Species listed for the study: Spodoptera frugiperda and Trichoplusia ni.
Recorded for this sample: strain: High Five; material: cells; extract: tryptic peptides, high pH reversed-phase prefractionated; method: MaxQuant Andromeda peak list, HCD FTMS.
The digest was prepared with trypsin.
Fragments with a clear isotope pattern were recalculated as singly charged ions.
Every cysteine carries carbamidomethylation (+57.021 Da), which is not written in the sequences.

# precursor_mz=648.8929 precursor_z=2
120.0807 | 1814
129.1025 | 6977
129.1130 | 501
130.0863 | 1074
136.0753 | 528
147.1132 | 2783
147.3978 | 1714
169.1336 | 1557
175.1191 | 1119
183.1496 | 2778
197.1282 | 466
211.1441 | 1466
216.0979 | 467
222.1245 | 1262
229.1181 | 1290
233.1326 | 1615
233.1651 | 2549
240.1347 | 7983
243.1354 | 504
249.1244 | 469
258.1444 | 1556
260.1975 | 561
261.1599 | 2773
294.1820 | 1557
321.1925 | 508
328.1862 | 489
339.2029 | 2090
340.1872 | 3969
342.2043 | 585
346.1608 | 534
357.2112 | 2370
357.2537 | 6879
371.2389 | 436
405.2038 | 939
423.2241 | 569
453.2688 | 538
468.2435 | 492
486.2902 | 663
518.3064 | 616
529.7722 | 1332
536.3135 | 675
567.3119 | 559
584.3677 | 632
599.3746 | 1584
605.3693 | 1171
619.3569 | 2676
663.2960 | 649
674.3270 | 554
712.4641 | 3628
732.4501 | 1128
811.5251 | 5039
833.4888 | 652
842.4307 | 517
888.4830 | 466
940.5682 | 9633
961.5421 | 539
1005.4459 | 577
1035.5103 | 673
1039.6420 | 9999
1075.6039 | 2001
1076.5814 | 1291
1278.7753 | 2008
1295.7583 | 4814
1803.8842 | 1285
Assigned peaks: y9 (1039.6420); y8 (940.5682); b2-H2O (240.1347); y1-H2O (129.1025); y3 (357.2537); y7 (811.5251); b3-NH3 (340.1872); y6 (712.4641); y1 (147.1132); internal PI-CO (183.1496); b3 (357.2112); b3-H2O (339.2029); y5 (599.3746); b2 (258.1444); internal PI (211.1441); internal VE (229.1181); y1-NH3 (130.0863); y4 (486.2902); y10++ (584.3677); internal EVL (342.2043); y2 (260.1975); b5-H2O (567.3119); internal LLEP (453.2688); internal LE (243.1354); b4-H2O (468.2435); internal VEV (328.1862)
Top hit: EKVEVLLEPIK
ID confidence: almost certain, 99%
Modifications: none
Formula: C60H105N13O18
Calculated mass: 1295.7701 Da
Precursor error: +0.9 ppm
Explained intensity: 63%
Protein: Nardilysin-like isoform X1 (LOC113503180, A0A7E5WKF1)
Location: 59-69
Neutral mass: 1295.771 Da